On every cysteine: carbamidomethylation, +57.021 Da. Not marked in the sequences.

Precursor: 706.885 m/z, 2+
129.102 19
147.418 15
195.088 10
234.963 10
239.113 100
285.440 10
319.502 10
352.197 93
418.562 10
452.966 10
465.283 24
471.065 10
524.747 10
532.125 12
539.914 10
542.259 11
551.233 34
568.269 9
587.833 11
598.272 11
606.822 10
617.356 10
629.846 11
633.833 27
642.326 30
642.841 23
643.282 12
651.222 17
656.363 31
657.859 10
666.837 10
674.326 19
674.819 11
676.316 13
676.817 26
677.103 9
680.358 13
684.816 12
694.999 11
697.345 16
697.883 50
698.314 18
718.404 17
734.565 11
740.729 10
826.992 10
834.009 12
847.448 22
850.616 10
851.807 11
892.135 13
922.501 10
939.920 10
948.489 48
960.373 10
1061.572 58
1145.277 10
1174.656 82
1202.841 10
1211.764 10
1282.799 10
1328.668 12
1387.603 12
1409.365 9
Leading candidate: THLLTETWQRK
Conf.: firm, 99%
Modified residues: none | Molecular formula: C63H101N19O18 | Explained intensity: 48% | Measured neutral mass: 1411.755 Da
What each peak is:
| m/z | ion |
|---|---|
| 239.113 | b2 |
| 352.197 | b3 |
| 1174.656 | y9 |
| 1061.572 | y8 |
| 697.883 | p-H2O 2+ |
| 948.489 | y7 |
| 656.363 | y10 2+ |
| 633.833 | b10 2+ |
| 465.283 | b4 |
| 847.448 | y6 |
| 129.102 | y1-H2O |
| 718.404 | y5 |
| 587.833 | y9 2+ |
| 617.356 | y4 |

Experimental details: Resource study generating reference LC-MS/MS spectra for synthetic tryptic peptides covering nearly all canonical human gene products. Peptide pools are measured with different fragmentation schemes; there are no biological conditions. The sample: run type: standard. Fragmentation was done with HCD. Sample: chemically synthesised peptides.